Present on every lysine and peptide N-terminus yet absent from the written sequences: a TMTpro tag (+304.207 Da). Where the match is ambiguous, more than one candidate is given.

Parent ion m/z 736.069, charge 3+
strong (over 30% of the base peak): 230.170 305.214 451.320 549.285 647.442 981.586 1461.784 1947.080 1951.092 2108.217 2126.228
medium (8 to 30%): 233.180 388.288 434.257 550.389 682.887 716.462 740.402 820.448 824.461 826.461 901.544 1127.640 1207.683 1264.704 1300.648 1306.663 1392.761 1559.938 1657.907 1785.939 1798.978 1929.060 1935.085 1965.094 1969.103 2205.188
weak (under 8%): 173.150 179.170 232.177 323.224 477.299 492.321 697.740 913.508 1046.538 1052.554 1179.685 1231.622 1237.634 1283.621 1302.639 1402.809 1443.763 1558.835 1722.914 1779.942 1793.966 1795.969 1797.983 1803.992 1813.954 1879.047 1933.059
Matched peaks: 451.320 = y1; 550.389 = y2; 647.442 = y3; 1657.907 = y9; 434.257 = b1; 549.285 = b2; 981.586 = b3; 1207.683 = b5; 1264.704 = b6; 1392.761 = b7; 716.462 = y4-H3PO4; 901.544 = y6-H3PO4; 1127.640 = y8-H3PO4; 1559.938 = y9-H3PO4; 1461.784 = b8-H3PO4; 1558.835 = b9-H3PO4; 1179.685 = a5; 305.214 = intact tag
Sequence: EDKPEGQS(+79.97)PVK - confident
Modifications: phosphorylation on S8
Share of listed intensity explained: 42%
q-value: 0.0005
Organism: Homo sapiens
Residues the ladder does not order: P4-E5

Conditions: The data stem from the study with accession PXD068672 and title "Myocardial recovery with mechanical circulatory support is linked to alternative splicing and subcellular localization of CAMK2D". Sample species: Homo sapiens. Experimental condition: material: left ventricular myocardium. Enzymatic digestion was performed using trypsin. These spectra were measured on Q Exactive HF-X. The peak lists were processed by MaxQuant, which moves fragments of known charge to their 1+ m/z.